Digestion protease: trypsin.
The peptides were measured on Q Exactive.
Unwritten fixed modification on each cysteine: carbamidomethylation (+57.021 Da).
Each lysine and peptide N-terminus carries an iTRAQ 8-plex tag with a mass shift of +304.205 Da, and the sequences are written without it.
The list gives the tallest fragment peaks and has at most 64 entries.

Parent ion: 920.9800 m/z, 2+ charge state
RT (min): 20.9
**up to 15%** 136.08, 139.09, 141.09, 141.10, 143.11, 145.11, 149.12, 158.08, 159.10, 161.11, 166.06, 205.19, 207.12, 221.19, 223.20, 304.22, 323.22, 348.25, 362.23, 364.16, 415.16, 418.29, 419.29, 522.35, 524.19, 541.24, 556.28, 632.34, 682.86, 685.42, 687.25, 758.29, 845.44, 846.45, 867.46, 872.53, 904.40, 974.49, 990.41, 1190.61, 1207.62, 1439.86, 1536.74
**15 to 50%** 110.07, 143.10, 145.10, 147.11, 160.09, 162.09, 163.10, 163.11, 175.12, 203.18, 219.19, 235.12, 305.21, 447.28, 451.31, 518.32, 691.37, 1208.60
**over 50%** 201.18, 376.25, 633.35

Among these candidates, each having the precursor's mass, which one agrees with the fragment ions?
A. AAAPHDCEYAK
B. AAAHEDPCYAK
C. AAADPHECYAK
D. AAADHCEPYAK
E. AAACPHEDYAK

AAADPHECYAK, candidate C. Looking at matched b and y ions, we get 8 for A, 7 for B, 12 for C, 8 for D and 6 for E.

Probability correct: 99%
Peaks accounted for:
imm H 110.07
imm Y 136.08
cleaved tag 305.21
a1+ 348.25
internal-PHE 364.16
b1+ 376.25
a2+ 419.29
b2+ 447.28
y1+ 451.31
b3+ 518.32
y2+ 522.35
internal-PHEC 524.19
y6++ 556.28
b4+ 633.35
y3+ 685.42
internal-PHECY 687.25
internal-PHECYA 758.29
y4+ 845.44
b6+ 867.46
y5+ 974.49
y7+ 1208.60